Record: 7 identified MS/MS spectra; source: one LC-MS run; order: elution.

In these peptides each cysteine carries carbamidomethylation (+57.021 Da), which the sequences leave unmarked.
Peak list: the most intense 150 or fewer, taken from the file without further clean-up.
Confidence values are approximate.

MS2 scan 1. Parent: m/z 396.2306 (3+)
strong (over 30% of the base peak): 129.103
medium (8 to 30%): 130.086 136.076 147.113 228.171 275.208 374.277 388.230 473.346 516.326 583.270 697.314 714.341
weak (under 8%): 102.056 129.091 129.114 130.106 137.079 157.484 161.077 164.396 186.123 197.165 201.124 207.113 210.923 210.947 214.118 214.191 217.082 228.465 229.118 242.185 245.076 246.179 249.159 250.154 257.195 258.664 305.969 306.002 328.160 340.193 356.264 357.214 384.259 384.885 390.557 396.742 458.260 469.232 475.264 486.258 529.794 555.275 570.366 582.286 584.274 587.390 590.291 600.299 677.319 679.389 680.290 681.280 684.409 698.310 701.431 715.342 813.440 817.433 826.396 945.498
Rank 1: KIDENNVVKK (0.99)
Monoisotopic mass: 1185.6717 Da
Mass error: -1.5 ppm
Intensity explained: 70%
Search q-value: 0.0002
Source protein: Single-stranded DNA-binding protein (ssb, Q17ZY1)
Species: Clostridioides difficile
Fragment ions:
mz,ion
102.056,E immonium
129.103,y1-H2O
130.086,y1-NH3
130.106,y1-H2O M+1
147.113,y1
186.123,internal NV-CO
201.124,internal ID-CO
214.118,internal NV
214.191,a2
217.082,internal DE-CO
228.171,internal VK
229.118,internal ID
242.185,b2
245.076,internal DE
275.208,y2
328.160,internal NNV
356.264,y3-H2O
357.214,b3
374.277,y3
390.557,precursor-NH3 3+
458.260,a4
469.232,b4-NH3
473.346,y4
486.258,b4
529.794,y9 2+
570.366,y5-NH3
582.286,b5-H2O
583.270,b5-NH3
584.274,b5-NH3 M+1
587.390,y5
600.299,b5
684.409,y6-NH3
697.314,b6-NH3
701.431,y6
714.341,b6
715.342,b6 M+1
813.440,y7-NH3
945.498,y8

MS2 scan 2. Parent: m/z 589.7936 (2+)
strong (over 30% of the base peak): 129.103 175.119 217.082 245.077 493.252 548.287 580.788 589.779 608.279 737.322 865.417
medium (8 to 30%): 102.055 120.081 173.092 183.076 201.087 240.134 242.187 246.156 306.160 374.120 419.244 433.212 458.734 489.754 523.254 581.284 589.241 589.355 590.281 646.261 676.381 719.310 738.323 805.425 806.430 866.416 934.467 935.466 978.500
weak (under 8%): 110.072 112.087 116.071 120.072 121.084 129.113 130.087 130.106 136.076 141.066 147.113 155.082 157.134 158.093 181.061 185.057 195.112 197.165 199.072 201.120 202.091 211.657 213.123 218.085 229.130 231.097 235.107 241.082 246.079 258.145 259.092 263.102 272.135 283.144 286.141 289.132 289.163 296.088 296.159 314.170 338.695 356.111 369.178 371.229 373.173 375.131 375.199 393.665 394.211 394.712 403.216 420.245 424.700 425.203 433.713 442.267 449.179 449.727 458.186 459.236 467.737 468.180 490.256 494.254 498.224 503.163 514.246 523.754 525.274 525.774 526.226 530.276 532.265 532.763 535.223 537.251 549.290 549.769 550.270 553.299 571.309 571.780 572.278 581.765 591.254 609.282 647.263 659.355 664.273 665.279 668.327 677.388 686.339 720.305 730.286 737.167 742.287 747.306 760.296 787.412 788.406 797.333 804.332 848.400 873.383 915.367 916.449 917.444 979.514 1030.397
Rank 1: EALKEDGFNR (0.99)
Monoisotopic mass: 1177.5728 Da
Mass error: -0.1 ppm
Intensity explained: 43%
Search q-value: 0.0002
Source protein: Iron-sulfur cluster-binding protein (CD630_33250, Q180H0)
Species: Clostridioides difficile
Fragment ions:
mz,ion
102.055,a1
112.087,R-NH3 immonium
120.081,F immonium
121.084,F immonium M+1
129.113,R immonium
158.093,y1-NH3
173.092,a2
175.119,y1
183.076,b2-H2O
201.087,b2
202.091,b2 M+1
240.134,internal KE-H2O
242.187,internal LK
258.145,internal KE
272.135,y2-NH3
289.163,y2
296.159,b3-H2O
314.170,b3
371.229,internal LKE
373.173,internal KED
424.700,y7-NH3 2+
425.203,y7-NH3 2+ M+1
433.212,y7 2+
433.713,y7 2+ M+1
442.267,b4
489.754,y8 2+
490.256,y8 2+ M+1
493.252,y4
494.254,y4 M+1
525.274,y9 2+
525.774,y9 2+ M+1
553.299,b5-H2O
571.309,b5
580.788,precursor-H2O 2+
608.279,y5
609.282,y5 M+1
668.327,b6-H2O
686.339,b6
719.310,y6-H2O
737.322,y6
738.323,y6 M+1
865.417,y7
866.416,y7 M+1
978.500,y8
Looks chimeric with: DEEEKELMR [z=2] - b2 245.077, y2 306.160, b3 374.120, y3 419.244, b4 503.163, y4 548.287, y5 676.381, b6 760.296, y6 805.425, b7 873.383, y7 934.467

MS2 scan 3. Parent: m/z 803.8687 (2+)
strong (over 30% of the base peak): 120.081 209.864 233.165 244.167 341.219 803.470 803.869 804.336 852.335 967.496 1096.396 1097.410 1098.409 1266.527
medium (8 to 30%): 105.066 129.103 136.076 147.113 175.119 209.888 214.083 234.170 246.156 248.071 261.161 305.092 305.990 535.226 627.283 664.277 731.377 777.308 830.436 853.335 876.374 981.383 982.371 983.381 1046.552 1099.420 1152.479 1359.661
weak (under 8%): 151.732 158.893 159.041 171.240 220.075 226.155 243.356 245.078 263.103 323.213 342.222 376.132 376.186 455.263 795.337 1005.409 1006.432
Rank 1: SCGATYHVEFNPPK (0.99)
Monoisotopic mass: 1605.7246 Da
Mass error: -1.1 ppm
Intensity explained: 44%
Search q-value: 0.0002
Source protein: Adenylate kinase (adk, Q18CH9)
Species: Clostridioides difficile
Fragment ions:
mz,ion
120.081,F immonium
129.103,y1-H2O
136.076,Y immonium
147.113,y1
220.075,a2
226.155,y2-H2O
244.167,y2
248.071,b2
305.092,b3
341.219,y3
342.222,y3 M+1
376.132,b4
376.186,internal VEF
455.263,y4
731.377,y6
777.308,b7
803.869,precursor 2+
830.436,y7
876.374,b8
967.496,y8
1005.409,b9
1152.479,b10
1266.527,b11
1359.661,y12

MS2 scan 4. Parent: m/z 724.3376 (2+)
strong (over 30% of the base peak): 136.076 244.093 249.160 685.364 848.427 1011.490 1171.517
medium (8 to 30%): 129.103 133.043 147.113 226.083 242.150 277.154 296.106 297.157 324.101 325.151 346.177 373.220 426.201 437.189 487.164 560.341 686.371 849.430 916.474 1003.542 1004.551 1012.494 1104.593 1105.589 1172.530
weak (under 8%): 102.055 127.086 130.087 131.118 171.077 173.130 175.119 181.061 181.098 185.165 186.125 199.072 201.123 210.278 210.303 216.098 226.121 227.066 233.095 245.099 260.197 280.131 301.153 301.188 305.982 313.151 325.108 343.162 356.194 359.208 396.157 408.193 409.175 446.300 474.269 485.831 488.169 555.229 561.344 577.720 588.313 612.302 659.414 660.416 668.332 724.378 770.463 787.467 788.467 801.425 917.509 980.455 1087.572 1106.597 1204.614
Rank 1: LYCYYPNTPTR (0.99)
Monoisotopic mass: 1446.6602 Da
Mass error: +0.3 ppm
Intensity explained: 58%
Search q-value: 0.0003
Source protein: Transcriptional regulator, RmlC-type (CD630_16640, Q186M1)
Species: Clostridioides difficile
Fragment ions:
mz,ion
133.043,C(cam) immonium
136.076,Y immonium
175.119,y1
216.098,internal NT
249.160,a2
277.154,b2
296.106,internal YC-CO
313.151,internal PNT
324.101,internal YC
325.108,internal YC M+1
356.194,y3-NH3
373.220,y3
437.189,b3
474.269,y4
487.164,internal YCY
488.169,internal YCY M+1
588.313,y5
668.332,y6-NH3
685.364,y6
686.371,y6 M+1
848.427,y7
849.430,y7 M+1
1011.490,y8
1012.494,y8 M+1
1171.517,y9
1172.530,y9 M+1
Looks chimeric with: ENVTSEQVNSVLK [z=2] - y1 147.113, b2 244.093, y2 260.197, b3 343.162, y4 446.300, y5 560.341, y6 659.414, y7 787.467, y9 1003.542, y10 1104.593

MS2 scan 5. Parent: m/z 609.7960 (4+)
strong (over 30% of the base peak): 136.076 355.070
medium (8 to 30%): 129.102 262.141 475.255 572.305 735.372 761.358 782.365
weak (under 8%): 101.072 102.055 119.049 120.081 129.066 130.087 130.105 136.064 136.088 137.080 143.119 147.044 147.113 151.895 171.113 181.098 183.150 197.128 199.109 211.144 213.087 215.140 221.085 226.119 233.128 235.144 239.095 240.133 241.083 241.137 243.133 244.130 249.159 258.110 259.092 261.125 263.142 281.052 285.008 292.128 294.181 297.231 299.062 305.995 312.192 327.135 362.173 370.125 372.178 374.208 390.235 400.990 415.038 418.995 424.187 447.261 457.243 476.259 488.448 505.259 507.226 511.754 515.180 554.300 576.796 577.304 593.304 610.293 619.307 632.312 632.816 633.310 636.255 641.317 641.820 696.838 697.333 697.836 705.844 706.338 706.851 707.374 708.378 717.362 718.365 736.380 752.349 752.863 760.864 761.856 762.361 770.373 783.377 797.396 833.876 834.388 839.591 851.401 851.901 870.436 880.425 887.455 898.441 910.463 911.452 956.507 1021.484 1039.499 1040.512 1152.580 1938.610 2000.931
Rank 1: TPIYPYYQEELEKYNDKDK (0.99)
Monoisotopic mass: 2435.1533 Da
Mass error: +0.7 ppm
Intensity explained: 70%
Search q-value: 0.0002
Source protein: Stage V sporulation protein D (Sporulation-specific penicillin-binding protein) (spoVD, Q182Z0)
Species: Clostridioides difficile
Fragment ions:
mz,ion
101.072,Q immonium
102.055,E immonium
129.102,y1-H2O
130.087,y1-NH3
130.105,y1-H2O M+1
136.076,Y immonium
137.080,Y immonium M+1
147.113,y1
171.113,a2
181.098,b2-H2O
183.150,internal PI-CO
199.109,b2
211.144,internal PI
215.140,internal EL-CO
233.128,internal YP-CO
241.083,internal EE-H2O
243.133,internal EL
244.130,y2-H2O
258.110,internal QE
259.092,internal EE
261.125,internal YP
262.141,y2
263.142,y2 M+1
292.128,internal YQ
294.181,b3-H2O
312.192,b3
327.135,internal YY
372.178,internal EEL
374.208,internal PIY
390.235,y3
424.187,internal YPY
447.261,a4
457.243,b4-H2O
475.255,b4
476.259,b4 M+1
505.259,y4
554.300,b5-H2O
572.305,b5
576.796,y9 2+
619.307,y5
632.312,y10-H2O 2+
632.816,y10-H2O 2+ M+1
641.317,y10 2+
641.820,y10 2+ M+1
696.838,y11-H2O 2+
705.844,y11 2+
707.374,a6
708.378,a6 M+1
717.362,b6-H2O
718.365,b6-H2O M+1
735.372,b6
736.380,b6 M+1
760.864,y12-H2O 2+
761.358,y12-NH3 2+
761.856,y12-NH3 2+ M+1
762.361,y12-NH3 2+ M+2
782.365,y6
851.401,y13 2+
851.901,y13 2+ M+1
870.436,a7
880.425,b7-H2O
898.441,b7
910.463,y7
1021.484,y8-H2O
1039.499,y8
1152.580,y9

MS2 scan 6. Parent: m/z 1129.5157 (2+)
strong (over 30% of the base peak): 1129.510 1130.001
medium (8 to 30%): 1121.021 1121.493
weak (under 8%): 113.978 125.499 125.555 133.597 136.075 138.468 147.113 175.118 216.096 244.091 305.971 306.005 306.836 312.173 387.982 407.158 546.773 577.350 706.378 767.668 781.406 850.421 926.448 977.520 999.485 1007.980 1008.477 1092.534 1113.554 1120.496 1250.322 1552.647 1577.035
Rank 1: NEYPTAVEFDDRDEVFVGR (0.90)
Monoisotopic mass: 2257.0287 Da
Mass error: -5.3 ppm
Intensity explained: 63%
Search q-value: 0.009
Source protein: Aspartate-semialdehyde dehydrogenase (asd, Q17ZW9)
Species: Clostridioides difficile
Fragment ions:
mz,ion
136.075,Y immonium
175.118,y1
216.096,a2
244.091,b2
407.158,b3
546.773,y9 2+
577.350,y5
706.378,y6
926.448,y16 2+
977.520,y8
999.485,y17-NH3 2+
1007.980,y17 2+
1008.477,y17 2+ M+1
1092.534,y9
1120.496,precursor-H2O 2+
1121.021,precursor-NH3 2+
1129.510,precursor 2+
1552.647,b13

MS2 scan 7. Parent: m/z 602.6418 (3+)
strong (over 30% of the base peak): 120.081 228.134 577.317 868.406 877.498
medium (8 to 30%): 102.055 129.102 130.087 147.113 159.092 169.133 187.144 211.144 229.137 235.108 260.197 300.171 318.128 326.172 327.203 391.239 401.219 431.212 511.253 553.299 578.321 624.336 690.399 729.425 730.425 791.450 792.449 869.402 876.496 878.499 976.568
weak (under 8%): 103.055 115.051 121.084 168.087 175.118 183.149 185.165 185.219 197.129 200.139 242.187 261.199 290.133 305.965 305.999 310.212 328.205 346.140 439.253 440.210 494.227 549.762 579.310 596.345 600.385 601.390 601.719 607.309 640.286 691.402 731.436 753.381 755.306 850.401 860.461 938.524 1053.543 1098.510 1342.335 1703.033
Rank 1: LPVENAEDFTIWMLK (0.99)
Monoisotopic mass: 1804.9070 Da
Mass error: -1.9 ppm
Intensity explained: 67%
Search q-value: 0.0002
Source protein: Aminotransferase (aspB, Q18BK6)
Species: Clostridioides difficile
Fragment ions:
mz,ion
102.055,E immonium
120.081,F immonium
121.084,F immonium M+1
129.102,y1-H2O
130.087,y1-NH3
147.113,y1
159.092,W immonium
169.133,internal PV-CO
183.149,a2
197.129,internal PV
211.144,b2
242.187,y2-H2O
260.197,y2
261.199,y2 M+1
290.133,internal WM-CO
300.171,internal IW
310.212,b3
318.128,internal WM
326.172,internal PVE
391.239,y3
401.219,internal TIW
431.212,internal IWM
439.253,b4
511.253,internal PVENA
553.299,b5
577.317,y4
578.321,y4 M+1
596.345,a6
607.309,b6-NH3
624.336,b6
690.399,y5
691.402,y5 M+1
753.381,b7
791.450,y6
792.449,y6 M+1
850.401,b8-H2O
868.406,b8
869.402,b8 M+1
938.524,y7
1053.543,y8
1098.510,b10-H2O

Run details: Sample organism: Clostridioides difficile 630. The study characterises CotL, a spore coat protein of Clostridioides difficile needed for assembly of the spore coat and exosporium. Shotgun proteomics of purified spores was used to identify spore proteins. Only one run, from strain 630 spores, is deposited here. Sample details: strain: 630; material: spores; extract: total spore proteins, urea 8 M. For digestion, trypsin was used. The mass spectrometer used was Q Exactive HF, with HCD as the fragmentation method.